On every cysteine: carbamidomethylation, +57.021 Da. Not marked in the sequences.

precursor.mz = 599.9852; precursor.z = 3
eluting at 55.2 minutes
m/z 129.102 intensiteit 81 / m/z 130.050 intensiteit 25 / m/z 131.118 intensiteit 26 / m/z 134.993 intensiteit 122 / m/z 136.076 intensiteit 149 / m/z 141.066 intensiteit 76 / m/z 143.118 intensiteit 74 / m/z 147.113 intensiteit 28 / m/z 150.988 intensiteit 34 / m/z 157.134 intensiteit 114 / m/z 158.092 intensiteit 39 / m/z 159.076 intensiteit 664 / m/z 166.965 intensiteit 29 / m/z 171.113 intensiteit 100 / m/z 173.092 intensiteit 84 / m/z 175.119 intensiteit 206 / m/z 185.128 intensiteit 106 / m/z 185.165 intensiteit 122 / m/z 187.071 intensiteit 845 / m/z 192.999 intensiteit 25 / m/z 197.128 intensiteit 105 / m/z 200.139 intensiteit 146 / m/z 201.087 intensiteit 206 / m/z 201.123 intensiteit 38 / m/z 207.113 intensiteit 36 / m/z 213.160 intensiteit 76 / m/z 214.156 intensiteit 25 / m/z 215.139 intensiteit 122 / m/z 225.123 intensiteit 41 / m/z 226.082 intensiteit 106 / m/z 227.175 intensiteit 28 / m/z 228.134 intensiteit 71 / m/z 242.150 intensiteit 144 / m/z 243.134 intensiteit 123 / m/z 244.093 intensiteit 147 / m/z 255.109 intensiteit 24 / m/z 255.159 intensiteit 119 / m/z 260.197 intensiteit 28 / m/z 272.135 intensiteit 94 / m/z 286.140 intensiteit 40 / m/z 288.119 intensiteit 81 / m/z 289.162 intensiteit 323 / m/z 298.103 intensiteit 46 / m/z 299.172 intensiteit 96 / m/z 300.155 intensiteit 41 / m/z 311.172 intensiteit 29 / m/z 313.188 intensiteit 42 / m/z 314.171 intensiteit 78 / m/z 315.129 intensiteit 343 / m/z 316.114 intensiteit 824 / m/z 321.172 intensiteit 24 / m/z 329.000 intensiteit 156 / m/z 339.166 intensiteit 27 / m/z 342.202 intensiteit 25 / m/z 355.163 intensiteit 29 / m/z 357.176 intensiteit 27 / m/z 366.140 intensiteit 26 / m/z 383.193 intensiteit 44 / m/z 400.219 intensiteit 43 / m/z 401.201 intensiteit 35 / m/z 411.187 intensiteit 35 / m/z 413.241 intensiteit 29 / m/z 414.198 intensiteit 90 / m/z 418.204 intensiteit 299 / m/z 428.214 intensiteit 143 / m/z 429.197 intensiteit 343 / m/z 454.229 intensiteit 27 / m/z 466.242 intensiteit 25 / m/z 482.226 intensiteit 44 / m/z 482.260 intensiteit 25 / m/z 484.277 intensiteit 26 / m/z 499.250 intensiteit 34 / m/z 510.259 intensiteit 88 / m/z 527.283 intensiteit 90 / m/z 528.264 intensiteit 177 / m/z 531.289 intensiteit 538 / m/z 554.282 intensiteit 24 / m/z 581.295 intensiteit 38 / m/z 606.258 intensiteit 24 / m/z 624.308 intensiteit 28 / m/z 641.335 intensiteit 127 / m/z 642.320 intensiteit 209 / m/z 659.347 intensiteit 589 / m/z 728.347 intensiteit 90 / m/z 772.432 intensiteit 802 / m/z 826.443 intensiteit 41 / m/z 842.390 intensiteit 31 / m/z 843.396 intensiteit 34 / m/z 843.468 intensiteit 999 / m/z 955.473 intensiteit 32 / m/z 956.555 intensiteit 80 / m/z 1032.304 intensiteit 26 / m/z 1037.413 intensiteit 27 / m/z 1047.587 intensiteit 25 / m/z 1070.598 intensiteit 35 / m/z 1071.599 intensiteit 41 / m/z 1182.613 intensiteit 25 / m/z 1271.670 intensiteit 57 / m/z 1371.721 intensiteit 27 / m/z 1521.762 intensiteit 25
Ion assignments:
175.119 → y1 +R
289.162 → y2 +N
418.204 → y3 +E
531.289 → y4 +L
659.347 → y5 +Q
772.432 → y6 +L
843.468 → y7 +A
956.555 → y8 +I
1070.598 → y9 +N
187.071 → b2 +DA
316.114 → b3 +Q[Deamidated]
429.197 → b4 +L
528.264 → b5 +V
728.347 → b7 +AE
842.390 → b8 +N
955.473 → b9 +I
158.092 → y1-17
272.135 → y2-17
641.335 → y5-18
642.320 → y5-17
321.172 → y5-18^2+
826.443 → y7-17
527.283 → y9-17^2+
1182.613 → y10-17
298.103 → b3-18
411.187 → b4-18
510.259 → b5-18
581.295 → b6-18
159.076 → a2
288.119 → a3
401.201 → a4
143.118 → int VA-28
157.134 → int IA-28
171.113 → int VA
173.092 → int AQ[Deamidated]-28
185.128 → int IA
185.165 → int LV-28
200.139 → int NI-28
201.087 → int AQ[Deamidated]
213.160 → int LV
214.156 → int LQ-28
215.139 → int Q[Deamidated]L-28
226.082 → int EN-18
228.134 → int NI
242.150 → int LQ
243.134 → int Q[Deamidated]L
244.093 → int EN
299.172 → int NIA
300.155 → int VAE
313.188 → int ALQ
314.171 → int AQ[Deamidated]L
315.129 → int AEN
339.166 → int ENI-18
342.202 → int Q[Deamidated]LV
357.176 → int ENI
413.241 → int AQ[Deamidated]LV
414.198 → int VAEN
428.214 → int AENI
484.277 → int LQLE
843.396 → b8 isotope
1071.599 → y9 isotope
Peptide: DAQ[Deamidated]LVAENIALQLENR, 0.98
Mass error: +3.8 ppm; Bond coverage: 13 of 15; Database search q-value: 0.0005; Protein: Small ribosomal subunit protein uS3 (rpsC, C7GCZ9); Species: Roseburia intestinalis; Neutral mass: 1796.934 Da

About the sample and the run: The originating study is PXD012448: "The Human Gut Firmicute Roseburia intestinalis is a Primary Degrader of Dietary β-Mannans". Species: Roseburia intestinalis L1-82. The study asks how the gut Firmicute Roseburia intestinalis degrades dietary β-mannans. Cultures grown on YCFA with glucose or acetylated galactoglucomannan (AcGGM) as sole carbon source were compared by label-free proteomics of gel-fractionated proteins. The digesting enzyme was trypsin. Mass spectrometer: Q Exactive. Fragmentation method: HCD.